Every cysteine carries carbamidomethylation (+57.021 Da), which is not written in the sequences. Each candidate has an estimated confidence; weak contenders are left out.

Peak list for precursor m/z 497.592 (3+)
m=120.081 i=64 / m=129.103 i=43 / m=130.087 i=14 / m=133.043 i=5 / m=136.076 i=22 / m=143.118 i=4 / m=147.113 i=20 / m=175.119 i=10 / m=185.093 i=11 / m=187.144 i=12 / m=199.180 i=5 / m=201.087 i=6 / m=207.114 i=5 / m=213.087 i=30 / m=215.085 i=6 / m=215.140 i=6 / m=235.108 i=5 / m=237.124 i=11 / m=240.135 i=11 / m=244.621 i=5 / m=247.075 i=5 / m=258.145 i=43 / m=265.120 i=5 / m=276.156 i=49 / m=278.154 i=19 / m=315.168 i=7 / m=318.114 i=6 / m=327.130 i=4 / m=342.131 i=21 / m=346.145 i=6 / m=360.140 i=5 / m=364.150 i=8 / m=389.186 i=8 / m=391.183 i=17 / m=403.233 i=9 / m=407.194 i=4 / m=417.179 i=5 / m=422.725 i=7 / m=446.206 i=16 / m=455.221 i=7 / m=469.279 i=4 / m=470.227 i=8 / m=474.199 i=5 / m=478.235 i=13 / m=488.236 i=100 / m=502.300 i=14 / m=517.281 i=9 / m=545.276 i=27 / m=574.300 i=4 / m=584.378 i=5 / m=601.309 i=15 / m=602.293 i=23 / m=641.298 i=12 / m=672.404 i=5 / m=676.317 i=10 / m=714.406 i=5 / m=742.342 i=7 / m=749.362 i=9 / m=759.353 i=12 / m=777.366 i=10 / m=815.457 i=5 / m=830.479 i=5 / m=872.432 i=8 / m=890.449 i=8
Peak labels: 147.113 y1, 276.156 y2, 391.183 y3, 488.236 y4, 244.621 y4²⁺, 714.406 y6, 815.457 y7, 315.168 b3, 446.206 b4, 545.276 b5, 676.317 b6, 777.366 b7, 389.186 b7²⁺, 890.449 b8, 129.103 y1-H2O, 130.087 y1-NH3, 258.145 y2-H2O, 470.227 y4-H2O, 759.353 b7-H2O, 872.432 b8-H2O, 517.281 a5, 185.093 internal-PD-CO, 187.144 internal-TL-CO, 213.087 internal-PD, 215.140 internal-TL, 247.075 internal-DM, 318.114 internal-ADM, 342.131 internal-PDE, 346.145 internal-DMV, 417.179 internal-ADMV
Leading candidate: KADMVMTLIPDEK
Confidence: 0.99
Modified residues: none; Chemical formula: C64H111N15O21S2; Calculated monoisotopic mass: 1489.7520 Da; Share of listed intensity explained: 60%; Precursor neutral mass: 1489.754 Da; Residues whose order the peaks leave open: K1-D3

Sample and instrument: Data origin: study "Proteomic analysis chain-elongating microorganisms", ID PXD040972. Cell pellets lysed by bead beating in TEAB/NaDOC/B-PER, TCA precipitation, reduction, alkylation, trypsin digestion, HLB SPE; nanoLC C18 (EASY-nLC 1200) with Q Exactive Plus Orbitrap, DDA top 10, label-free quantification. Conditions of this sample: organism: Clostridium kluyveri-dominated enrichment culture; material: cell pellet; medium: mineral medium. Protease used: trypsin. Fragmentation = HCD.